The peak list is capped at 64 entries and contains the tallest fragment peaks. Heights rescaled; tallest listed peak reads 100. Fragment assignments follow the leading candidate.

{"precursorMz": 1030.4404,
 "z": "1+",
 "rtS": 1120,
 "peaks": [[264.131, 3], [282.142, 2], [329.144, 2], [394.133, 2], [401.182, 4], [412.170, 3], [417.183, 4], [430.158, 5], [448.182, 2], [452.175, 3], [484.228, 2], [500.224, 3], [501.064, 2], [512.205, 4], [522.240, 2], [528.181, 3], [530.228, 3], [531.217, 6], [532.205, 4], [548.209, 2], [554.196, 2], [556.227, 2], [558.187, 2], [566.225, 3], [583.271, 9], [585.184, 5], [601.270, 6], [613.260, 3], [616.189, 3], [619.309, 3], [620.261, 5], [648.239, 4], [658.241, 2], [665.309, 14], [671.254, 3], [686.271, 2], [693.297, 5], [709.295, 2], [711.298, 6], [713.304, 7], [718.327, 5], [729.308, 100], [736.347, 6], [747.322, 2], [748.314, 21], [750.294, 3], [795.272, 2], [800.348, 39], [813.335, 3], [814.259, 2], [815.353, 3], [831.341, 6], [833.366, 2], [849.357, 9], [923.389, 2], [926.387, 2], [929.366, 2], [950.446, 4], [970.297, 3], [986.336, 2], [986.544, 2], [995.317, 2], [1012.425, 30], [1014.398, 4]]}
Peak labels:
y3+ 430.16
b5+ 500.22
y4+ 531.22
b6-H2O+ 583.27
b6+ 601.27
y6-CH4SO+ 665.31
y6-H2O+ 711.30
y6+ 729.31
y7-CH4SO+ 736.35
b7+ 748.31
y7+ 800.35
b8-H2O+ 831.34
b8+ 849.36
y8+ 929.37
parent-H2O+ 1012.43
Candidates:
  TEAPTTM[+15.9949]TY (prob. 0.99)
Formula: C43H67N9O18S | Calculated mass: 1029.4325 Da | Precursor error: +0.6 ppm | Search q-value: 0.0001 | From protein: V-set and immunoglobulin domain-containing protein 4 (VSIG4, Q9Y279) | Residues: 241-249

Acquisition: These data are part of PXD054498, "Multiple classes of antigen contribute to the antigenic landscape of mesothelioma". Species sampled: Homo sapiens. Recorded for this sample: material: pleural effusion cells; clinical group: epithelioid malignant pleural mesothelioma; extract: HLA class I peptides (W6/32 immunoprecipitation). No protease was added before measurement. MS instrument: Bruker Daltonics timsTOF series.